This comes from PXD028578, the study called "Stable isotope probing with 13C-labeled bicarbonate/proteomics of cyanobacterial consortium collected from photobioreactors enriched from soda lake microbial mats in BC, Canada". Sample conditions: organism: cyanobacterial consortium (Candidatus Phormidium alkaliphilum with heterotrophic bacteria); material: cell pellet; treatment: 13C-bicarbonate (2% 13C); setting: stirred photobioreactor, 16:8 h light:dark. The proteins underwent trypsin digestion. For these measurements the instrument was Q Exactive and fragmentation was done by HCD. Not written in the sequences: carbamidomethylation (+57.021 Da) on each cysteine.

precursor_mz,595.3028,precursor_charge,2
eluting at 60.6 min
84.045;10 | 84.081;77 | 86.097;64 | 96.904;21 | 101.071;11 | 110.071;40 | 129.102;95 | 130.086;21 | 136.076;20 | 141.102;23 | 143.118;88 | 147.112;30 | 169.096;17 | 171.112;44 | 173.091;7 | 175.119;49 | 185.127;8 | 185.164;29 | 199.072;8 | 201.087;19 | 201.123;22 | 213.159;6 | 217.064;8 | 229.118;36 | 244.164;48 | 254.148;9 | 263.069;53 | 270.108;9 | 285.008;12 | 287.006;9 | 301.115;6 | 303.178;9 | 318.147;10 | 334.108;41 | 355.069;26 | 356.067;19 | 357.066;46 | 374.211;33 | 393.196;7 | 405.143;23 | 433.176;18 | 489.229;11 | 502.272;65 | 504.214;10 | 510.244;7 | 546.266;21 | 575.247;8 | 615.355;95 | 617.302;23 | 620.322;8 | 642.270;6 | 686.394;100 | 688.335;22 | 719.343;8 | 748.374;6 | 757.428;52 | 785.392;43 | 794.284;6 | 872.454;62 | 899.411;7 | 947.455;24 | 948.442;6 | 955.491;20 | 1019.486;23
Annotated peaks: y1 (175.12), y3 (303.18), y4 (374.21), y5 (502.27), y6 (615.36), y7 (686.39), y8 (757.43), y9 (872.45), y10 (1019.49), y10^2 (510.24), b2 (171.11), b3 (318.15), b4 (433.18), b5 (504.21), b6 (575.25), b7 (688.34), y10-64 (955.49), b3-64 (254.15), a2 (143.12), internal AI (185.13), internal M[Oxidation]D (263.07), internal M[Oxidation]DA (334.11), internal M[Oxidation]DAA (405.14), immonium Q-17 (84.05), immonium L/I (86.10), immonium Q (101.07)
Proposed peptide: AVM[Oxidation]DAAIQAGAR (confidence 99%)
PTMs: oxidation on M3
Elemental formula: C48H84N16O17S
Calculated mass: 1188.5921 Da
Intensity explained: 53%
Bond coverage: 9 of 11
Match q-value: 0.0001
Measured neutral mass: 1188.591 Da